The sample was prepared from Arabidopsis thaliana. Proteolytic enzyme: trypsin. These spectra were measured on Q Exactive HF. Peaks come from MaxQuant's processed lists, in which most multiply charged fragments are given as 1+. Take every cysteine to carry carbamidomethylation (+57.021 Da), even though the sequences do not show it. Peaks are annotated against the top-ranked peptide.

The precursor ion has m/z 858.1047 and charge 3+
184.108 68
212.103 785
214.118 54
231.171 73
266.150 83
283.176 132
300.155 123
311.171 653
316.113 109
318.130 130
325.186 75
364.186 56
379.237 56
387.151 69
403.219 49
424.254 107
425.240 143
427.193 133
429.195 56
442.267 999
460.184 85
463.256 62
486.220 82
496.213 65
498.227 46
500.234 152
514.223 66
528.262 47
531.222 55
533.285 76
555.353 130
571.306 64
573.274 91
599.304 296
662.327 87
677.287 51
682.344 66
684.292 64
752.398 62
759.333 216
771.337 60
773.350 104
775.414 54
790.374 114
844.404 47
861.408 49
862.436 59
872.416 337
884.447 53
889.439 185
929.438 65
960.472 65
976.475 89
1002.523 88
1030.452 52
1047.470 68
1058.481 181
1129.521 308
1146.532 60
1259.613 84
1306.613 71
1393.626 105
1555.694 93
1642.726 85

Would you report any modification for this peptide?
No, none.

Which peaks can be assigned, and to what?
* 231.17 = y2
* 442.27 = y4
* 555.35 = y5
* 300.16 = b3
* 429.20 = b4
* 500.23 = b5
* 599.30 = b6
* 759.33 = b7
* 872.42 = b8
* 929.44 = b9
* 1058.48 = b10
* 1129.52 = b11
* 1555.69 = b15
* 1642.73 = b16
* 424.25 = y4-H2O
* 425.24 = y4-NH3
* 571.31 = a6
* 311.17 = int PNV
* 316.11 = int ADE
* 325.19 = int IPN
* 364.19 = int SYL
* 387.15 = int ADEA
* 427.19 = int PSNQ
* 460.18 = int EAVC
* 463.26 = int SYLV
* 514.22 = int PSNQS
* 677.29 = int PSNQSY

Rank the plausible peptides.
LADEAVCIGEAPSNQSYLVIPNVL
Match confidence: near certain

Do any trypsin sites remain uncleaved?
Missed cleavages: none.